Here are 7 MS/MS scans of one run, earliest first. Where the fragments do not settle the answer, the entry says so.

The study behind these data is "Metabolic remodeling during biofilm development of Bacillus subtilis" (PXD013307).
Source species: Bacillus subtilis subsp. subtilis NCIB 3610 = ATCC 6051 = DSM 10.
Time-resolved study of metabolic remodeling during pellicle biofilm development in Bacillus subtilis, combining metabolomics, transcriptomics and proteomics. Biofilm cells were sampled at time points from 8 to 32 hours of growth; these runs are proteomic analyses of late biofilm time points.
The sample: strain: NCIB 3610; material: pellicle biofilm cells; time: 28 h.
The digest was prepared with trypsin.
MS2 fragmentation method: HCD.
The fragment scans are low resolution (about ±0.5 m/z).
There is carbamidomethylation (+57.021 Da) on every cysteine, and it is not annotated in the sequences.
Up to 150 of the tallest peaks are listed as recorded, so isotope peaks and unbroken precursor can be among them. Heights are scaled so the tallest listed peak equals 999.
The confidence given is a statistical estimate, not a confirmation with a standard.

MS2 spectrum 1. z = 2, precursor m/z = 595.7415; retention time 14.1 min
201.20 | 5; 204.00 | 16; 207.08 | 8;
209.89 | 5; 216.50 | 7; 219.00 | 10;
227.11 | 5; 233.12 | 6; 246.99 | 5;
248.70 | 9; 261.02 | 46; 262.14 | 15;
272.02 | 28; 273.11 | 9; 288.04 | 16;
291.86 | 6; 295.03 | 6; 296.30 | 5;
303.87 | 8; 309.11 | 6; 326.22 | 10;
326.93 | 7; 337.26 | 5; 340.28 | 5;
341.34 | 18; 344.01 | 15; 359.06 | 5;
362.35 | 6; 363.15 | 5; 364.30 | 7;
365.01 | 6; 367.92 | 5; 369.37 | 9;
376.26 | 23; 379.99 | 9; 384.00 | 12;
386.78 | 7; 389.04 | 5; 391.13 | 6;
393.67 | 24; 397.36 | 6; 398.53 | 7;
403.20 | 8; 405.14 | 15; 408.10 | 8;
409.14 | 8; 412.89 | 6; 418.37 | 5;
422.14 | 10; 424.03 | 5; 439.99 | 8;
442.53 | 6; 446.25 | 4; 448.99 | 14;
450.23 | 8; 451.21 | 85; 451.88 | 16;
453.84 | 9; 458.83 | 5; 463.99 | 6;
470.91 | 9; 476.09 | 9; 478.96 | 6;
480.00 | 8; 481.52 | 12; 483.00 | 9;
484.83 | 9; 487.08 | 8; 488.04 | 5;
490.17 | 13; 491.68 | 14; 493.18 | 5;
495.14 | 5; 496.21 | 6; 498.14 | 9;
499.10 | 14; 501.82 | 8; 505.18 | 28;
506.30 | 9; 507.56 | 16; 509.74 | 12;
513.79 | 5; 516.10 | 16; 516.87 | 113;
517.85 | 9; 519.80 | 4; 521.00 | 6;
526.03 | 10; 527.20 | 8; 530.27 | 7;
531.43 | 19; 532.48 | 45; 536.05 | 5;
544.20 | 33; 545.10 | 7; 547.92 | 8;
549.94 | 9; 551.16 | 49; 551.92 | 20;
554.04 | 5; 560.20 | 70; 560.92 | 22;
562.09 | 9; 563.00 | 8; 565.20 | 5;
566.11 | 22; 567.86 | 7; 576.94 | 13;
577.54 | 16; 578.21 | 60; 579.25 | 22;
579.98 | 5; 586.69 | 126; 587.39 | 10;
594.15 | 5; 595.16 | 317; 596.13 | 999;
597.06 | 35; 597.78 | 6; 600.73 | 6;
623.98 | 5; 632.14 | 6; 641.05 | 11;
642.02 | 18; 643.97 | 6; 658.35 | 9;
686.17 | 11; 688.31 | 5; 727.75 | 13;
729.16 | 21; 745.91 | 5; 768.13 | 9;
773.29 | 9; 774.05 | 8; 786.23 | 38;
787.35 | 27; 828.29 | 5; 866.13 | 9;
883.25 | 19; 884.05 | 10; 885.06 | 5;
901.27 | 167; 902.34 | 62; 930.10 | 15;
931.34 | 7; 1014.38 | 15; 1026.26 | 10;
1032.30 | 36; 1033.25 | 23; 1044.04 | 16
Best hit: ASMN(deam)GSHEDGGK
Conf.: confident, 99%
Organism: Bacillus subtilis
Neutral mass: 1189.468 Da
Marked peaks: y(2) = 204.00, y(3) = 261.02, b(3)-H2O = 272.02, y(4)-NH3 = 359.06, y(8)++ = 393.67, b(4) = 405.14, y(9)++ = 451.21, y(5)-H2O = 487.08, y(5) = 505.18, y(5) 13C = 506.30, y(10)++ = 516.87, y(11)++ = 560.20, precursor-H2O++ = 586.69, b(7) = 686.17, y(7) = 729.16, y(8) = 786.23, y(9)-H2O = 883.25, y(9) = 901.27, b(9) = 930.10, b(11)-H2O = 1026.26, y(10) = 1032.30, y(10) 13C = 1033.25

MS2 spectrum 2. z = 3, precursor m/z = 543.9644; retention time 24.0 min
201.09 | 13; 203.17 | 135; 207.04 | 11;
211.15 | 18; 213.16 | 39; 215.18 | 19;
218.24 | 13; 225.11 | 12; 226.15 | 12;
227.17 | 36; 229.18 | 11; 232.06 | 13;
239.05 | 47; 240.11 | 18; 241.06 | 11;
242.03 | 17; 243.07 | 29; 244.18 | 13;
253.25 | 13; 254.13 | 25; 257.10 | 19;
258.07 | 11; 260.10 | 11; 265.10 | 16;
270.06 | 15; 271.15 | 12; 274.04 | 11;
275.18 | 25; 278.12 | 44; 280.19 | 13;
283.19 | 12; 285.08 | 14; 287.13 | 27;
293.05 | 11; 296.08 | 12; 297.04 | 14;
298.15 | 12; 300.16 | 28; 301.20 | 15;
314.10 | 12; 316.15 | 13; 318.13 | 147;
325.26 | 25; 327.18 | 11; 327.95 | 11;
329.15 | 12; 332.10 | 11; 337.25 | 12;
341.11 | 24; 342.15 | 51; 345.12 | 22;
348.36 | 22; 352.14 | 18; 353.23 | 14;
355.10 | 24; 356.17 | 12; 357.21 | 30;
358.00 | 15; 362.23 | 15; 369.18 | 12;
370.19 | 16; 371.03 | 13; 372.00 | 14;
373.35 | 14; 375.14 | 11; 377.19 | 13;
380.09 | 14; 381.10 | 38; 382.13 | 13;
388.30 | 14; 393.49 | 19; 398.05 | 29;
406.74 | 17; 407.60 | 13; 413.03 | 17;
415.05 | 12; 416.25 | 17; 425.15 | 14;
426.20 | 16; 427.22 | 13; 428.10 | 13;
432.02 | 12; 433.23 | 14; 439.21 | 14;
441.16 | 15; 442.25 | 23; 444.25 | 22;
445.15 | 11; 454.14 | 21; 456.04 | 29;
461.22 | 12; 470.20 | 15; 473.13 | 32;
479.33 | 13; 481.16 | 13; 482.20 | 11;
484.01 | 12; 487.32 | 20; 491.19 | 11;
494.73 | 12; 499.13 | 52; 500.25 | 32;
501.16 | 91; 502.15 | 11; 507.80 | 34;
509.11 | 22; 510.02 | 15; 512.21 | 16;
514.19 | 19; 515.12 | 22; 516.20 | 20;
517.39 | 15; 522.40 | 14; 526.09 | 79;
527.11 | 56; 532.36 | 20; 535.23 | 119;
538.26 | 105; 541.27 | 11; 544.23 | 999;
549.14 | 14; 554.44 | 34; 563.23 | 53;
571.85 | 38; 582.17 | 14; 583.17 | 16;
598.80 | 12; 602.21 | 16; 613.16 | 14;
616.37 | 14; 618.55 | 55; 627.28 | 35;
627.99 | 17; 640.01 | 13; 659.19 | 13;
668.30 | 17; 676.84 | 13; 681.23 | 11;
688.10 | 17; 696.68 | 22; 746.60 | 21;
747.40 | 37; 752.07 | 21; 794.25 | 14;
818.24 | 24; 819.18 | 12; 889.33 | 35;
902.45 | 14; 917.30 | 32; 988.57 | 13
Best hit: HTLYK(but)VANQQVMK
Conf.: leaning, 80%
Neutral mass: 1628.871 Da
Marked peaks: b(2) = 239.05, y(2)-H2O = 260.10, y(2) = 278.12, b(3) = 352.14, y(3) = 377.19, b(6)++ = 406.74, b(7)++ = 442.25, b(8)++ = 499.13, b(4) = 515.12, precursor-H2O+++ = 538.26, b(9)++ = 563.23, b(10)-H2O++ = 618.55, y(10)++ = 640.01, y(6) = 747.40

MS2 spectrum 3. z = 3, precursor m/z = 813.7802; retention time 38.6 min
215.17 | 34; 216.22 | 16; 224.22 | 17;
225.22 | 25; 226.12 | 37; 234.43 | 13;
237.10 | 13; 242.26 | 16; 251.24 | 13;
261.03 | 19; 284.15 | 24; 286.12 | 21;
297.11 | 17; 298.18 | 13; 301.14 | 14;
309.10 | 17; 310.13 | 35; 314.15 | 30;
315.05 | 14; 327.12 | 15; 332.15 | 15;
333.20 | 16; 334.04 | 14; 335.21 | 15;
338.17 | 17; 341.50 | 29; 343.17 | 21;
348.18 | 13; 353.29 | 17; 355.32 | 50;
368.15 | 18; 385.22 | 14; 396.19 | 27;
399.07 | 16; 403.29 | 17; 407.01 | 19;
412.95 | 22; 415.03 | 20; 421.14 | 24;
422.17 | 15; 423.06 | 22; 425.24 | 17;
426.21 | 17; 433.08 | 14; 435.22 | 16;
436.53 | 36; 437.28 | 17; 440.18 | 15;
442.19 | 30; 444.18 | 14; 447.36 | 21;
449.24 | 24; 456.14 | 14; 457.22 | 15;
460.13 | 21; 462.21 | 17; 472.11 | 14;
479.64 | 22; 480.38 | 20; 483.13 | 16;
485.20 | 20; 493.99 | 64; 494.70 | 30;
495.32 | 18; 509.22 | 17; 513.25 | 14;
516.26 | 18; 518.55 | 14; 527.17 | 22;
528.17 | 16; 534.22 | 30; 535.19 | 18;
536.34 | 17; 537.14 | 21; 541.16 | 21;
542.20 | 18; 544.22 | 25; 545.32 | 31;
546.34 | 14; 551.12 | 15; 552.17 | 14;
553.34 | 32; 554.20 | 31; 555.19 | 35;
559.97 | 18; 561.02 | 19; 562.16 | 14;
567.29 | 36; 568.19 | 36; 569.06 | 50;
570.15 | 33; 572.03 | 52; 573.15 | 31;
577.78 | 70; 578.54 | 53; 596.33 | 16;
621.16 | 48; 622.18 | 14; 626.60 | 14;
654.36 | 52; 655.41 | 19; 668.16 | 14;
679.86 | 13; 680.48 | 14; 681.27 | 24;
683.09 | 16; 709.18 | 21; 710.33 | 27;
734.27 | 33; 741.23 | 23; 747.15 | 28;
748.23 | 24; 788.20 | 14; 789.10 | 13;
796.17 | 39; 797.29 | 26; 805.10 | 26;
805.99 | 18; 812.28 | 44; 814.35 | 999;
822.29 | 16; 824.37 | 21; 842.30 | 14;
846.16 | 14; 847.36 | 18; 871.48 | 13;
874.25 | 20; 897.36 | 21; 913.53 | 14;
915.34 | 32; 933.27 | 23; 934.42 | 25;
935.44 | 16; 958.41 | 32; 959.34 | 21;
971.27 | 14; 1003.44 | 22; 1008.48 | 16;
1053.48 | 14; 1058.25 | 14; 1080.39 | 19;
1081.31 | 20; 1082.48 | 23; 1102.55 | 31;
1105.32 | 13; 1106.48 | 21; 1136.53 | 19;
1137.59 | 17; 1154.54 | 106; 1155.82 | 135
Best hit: TLQK(but)ISTAGTTIPVSHISSNWK
Conf.: fairly confident, 85%
Organism: Bacillus subtilis
Neutral mass: 2438.319 Da
Marked peaks: b(2) = 215.17, y(2) = 333.20, b(3) = 343.17, y(4) = 534.22, y(5) = 621.16, y(5) 13C = 622.18, b(5) = 654.36, b(5) 13C = 655.41, y(6) = 734.27, y(7) = 871.48, b(8) = 913.53, y(8) = 958.41, y(8) 13C = 959.34, y(10)-H2O = 1136.53, y(10)-H2O 13C = 1137.59, y(10) = 1154.54

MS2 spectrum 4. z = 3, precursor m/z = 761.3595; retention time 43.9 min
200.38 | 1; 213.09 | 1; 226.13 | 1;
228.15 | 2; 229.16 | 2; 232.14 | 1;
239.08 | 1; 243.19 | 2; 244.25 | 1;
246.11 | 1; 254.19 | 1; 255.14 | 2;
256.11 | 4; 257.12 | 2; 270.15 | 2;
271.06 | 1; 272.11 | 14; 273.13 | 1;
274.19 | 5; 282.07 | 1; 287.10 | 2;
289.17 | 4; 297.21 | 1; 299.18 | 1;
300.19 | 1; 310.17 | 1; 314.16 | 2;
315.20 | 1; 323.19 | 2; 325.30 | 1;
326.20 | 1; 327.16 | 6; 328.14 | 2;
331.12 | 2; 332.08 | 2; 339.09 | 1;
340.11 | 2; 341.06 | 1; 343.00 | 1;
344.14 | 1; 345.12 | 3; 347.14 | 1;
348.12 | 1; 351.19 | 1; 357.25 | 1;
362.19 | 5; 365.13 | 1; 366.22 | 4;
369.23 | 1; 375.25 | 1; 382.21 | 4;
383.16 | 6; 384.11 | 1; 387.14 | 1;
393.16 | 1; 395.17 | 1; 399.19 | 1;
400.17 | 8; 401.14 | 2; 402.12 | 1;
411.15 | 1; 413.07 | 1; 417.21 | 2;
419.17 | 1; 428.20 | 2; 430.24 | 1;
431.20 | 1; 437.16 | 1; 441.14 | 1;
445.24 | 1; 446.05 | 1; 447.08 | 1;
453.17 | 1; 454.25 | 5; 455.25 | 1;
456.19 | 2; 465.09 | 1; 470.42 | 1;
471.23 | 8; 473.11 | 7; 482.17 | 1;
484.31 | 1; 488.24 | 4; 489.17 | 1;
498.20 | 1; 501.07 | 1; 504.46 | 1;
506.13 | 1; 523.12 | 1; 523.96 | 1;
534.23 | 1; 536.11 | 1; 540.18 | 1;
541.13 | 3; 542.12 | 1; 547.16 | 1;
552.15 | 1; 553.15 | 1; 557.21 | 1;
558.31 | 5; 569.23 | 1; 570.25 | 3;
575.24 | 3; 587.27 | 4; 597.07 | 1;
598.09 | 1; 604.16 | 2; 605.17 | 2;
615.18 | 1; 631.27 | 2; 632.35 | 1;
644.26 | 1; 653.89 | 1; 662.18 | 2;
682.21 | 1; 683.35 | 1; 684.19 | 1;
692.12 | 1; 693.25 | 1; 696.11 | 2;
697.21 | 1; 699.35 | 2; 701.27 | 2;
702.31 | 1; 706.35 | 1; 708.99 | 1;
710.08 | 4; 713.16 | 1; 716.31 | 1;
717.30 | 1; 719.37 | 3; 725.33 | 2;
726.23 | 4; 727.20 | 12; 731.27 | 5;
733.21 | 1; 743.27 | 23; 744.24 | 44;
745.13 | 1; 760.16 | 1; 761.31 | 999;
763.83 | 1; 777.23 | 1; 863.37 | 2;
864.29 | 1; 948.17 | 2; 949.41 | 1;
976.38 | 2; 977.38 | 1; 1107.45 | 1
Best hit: RSSMACVALPTCGLAMAEAER isolated at M+1
Conf.: fairly confident, 95%
Organism: Bacillus subtilis
Neutral mass: 2281.057 Da (M+1 peak)
Marked peaks: b(3) = 331.12, y(3) = 375.25, y(5)-NH3 = 558.31, y(5) = 575.24, y(13)++ = 710.08, b(8) = 863.37, b(8) 13C = 864.29, y(10) = 1107.45

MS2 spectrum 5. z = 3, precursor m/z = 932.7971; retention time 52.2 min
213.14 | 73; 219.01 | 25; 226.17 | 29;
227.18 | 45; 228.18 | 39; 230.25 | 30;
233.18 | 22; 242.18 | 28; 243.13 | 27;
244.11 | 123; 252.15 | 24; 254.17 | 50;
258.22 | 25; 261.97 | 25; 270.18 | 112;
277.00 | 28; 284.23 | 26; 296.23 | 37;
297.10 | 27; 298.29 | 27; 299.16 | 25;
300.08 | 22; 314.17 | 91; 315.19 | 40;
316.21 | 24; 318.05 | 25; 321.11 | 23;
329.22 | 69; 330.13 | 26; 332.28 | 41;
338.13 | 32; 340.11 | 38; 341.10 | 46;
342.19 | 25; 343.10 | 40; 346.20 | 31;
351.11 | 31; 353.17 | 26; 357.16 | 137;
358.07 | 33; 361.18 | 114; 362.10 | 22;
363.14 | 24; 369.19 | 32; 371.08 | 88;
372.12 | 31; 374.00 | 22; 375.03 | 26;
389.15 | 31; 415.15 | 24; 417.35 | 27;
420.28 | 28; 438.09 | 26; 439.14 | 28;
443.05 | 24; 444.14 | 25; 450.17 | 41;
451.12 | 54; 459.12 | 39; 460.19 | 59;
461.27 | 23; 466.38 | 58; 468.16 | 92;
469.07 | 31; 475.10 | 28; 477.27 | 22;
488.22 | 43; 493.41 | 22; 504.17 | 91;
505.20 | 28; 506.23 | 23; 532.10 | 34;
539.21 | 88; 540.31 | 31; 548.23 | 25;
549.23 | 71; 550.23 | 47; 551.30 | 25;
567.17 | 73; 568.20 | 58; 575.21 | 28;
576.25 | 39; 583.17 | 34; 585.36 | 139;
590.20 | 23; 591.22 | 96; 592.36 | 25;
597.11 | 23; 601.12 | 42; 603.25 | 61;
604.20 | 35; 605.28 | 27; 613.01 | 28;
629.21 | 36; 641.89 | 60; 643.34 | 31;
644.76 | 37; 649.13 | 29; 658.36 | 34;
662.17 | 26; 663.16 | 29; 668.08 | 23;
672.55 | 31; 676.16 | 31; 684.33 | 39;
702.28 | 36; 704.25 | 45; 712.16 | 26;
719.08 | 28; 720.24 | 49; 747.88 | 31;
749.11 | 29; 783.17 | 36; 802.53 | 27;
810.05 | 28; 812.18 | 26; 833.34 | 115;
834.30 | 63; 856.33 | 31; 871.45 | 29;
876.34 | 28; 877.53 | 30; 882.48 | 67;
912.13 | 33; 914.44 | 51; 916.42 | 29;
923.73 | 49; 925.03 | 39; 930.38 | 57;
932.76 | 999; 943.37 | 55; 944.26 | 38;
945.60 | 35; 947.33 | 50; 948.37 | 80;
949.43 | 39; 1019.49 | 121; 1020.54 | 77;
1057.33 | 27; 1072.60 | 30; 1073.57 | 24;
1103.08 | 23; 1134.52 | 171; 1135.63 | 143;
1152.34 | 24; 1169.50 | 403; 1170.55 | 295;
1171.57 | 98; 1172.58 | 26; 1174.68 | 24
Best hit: DAGLFVTNEPGNAQVLPESYQNLYR isolated at M+1
Conf.: confident, 98%
Organism: Bacillus subtilis
Neutral mass: 2795.369 Da (M+1 peak)
Marked peaks: b(3) = 244.11, y(2) = 338.13, b(4) = 357.16, b(4) 13C = 358.07, y(3) = 451.12, b(5) = 504.17, b(5) 13C = 505.20, b(6)-H2O or y(9)++ = 585.36, b(6) = 603.25, b(7) = 704.25, y(6) = 856.33, y(16)++ = 925.03, b(9)-NH3 = 930.38, y(7) = 943.37, y(7) 13C = 944.26, b(9) = 947.33, y(8) = 1072.60, y(8) 13C = 1073.57, y(9) = 1169.50, y(9) 13C = 1170.55

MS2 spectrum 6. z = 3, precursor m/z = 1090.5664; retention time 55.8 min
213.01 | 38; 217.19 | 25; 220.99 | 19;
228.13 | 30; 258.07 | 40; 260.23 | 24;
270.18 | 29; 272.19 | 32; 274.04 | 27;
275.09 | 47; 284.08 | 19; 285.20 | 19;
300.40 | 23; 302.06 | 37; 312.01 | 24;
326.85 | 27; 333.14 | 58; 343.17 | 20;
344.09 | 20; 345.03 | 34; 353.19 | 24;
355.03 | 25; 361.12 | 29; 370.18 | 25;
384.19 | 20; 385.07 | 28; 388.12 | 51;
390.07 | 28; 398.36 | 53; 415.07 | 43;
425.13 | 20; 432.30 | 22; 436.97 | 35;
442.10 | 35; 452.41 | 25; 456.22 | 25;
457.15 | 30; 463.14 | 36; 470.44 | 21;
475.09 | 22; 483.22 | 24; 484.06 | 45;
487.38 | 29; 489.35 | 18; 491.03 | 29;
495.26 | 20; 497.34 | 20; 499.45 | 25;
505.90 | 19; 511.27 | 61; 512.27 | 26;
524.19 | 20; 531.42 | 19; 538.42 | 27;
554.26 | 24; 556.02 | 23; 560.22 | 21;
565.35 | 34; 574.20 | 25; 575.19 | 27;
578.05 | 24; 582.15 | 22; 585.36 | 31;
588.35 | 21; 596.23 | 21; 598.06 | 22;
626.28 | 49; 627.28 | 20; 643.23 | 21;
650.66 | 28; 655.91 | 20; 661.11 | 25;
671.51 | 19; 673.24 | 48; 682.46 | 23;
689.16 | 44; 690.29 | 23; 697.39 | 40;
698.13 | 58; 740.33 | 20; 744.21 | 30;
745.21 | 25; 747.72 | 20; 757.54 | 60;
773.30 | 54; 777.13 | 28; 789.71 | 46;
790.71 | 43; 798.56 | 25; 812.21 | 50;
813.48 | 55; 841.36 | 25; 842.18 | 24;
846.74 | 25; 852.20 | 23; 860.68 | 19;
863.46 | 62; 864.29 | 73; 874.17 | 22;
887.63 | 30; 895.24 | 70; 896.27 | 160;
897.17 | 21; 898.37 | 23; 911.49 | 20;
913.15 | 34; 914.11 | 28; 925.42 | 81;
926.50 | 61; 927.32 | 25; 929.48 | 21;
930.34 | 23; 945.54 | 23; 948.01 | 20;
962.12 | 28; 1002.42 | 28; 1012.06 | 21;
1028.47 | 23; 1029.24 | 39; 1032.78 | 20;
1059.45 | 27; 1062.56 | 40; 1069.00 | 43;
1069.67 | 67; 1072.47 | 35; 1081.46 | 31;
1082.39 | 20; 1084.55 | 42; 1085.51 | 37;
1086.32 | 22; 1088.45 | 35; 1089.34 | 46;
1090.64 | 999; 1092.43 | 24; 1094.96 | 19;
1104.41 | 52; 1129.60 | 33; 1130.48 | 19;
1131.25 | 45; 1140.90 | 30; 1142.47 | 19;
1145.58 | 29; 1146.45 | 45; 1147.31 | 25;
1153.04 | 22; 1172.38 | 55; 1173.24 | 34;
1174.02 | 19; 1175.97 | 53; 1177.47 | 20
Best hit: KVGLIDADIYGFSVPDMM(ox)GITVRPTIEGEK isolated at M+2
Conf.: tentative, 55%
Other possibilities: KVGLIDADIYGFSVPDM(ox)MGITVRPTIEGEK isolated at M+2 (tentative, 45%)
Positional isomers that this scan does not fully resolve.
Organism: Bacillus subtilis
Neutral mass: 3268.677 Da (M+2 peak)
Marked peaks, assuming the first: b(2) = 228.13, y(2)-H2O = 258.07, y(3) = 333.14, b(5) = 511.27, b(5) 13C = 512.27, y(5) = 575.19, b(6) = 626.28, b(6) 13C = 627.28, b(7) = 697.39, y(7) = 773.30, b(8) = 812.21, y(16)++ = 895.24, b(9) = 925.42, b(9) 13C = 926.50, y(8) = 929.48, y(9) = 1028.47, b(10) = 1088.45, y(10) = 1129.60, y(10) 13C = 1130.48, b(11) = 1145.58, y(21)++ = 1172.38

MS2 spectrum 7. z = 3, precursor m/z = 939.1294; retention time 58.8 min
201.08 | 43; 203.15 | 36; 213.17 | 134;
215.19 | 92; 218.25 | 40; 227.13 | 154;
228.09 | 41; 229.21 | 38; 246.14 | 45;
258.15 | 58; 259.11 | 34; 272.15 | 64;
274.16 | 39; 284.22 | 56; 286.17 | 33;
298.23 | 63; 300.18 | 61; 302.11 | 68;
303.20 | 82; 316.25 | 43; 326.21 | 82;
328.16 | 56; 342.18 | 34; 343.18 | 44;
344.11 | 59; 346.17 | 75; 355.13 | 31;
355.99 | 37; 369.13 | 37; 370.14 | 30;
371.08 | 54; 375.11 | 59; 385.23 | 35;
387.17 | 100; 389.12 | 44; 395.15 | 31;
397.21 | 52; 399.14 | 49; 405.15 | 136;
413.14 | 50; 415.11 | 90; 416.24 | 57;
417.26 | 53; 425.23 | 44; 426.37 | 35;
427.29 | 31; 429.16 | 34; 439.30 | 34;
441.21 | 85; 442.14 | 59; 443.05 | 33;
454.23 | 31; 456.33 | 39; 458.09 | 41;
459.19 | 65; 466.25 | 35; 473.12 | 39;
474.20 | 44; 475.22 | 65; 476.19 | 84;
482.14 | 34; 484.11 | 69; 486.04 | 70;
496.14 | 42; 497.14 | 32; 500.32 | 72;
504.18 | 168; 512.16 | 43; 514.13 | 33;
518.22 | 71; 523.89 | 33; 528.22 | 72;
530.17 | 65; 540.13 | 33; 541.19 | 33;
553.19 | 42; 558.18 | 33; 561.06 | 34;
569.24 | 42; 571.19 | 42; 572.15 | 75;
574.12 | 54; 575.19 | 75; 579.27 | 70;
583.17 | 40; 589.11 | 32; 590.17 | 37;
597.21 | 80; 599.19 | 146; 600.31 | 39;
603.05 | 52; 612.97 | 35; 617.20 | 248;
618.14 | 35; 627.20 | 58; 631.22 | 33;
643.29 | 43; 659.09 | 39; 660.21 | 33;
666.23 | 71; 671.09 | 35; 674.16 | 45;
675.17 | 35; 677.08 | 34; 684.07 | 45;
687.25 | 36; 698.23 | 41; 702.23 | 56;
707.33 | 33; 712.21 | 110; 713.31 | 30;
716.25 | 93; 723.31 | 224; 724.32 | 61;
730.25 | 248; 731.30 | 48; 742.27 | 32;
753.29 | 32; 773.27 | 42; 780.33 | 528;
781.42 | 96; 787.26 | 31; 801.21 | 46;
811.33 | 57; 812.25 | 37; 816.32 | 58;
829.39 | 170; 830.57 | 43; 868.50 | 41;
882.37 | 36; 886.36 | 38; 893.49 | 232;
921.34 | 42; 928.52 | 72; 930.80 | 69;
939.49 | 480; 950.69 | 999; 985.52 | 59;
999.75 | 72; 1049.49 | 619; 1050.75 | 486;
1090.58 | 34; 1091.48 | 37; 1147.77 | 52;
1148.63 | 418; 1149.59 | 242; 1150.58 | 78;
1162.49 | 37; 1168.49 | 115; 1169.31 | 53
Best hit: unknown
Neutral mass: 2814.366 Da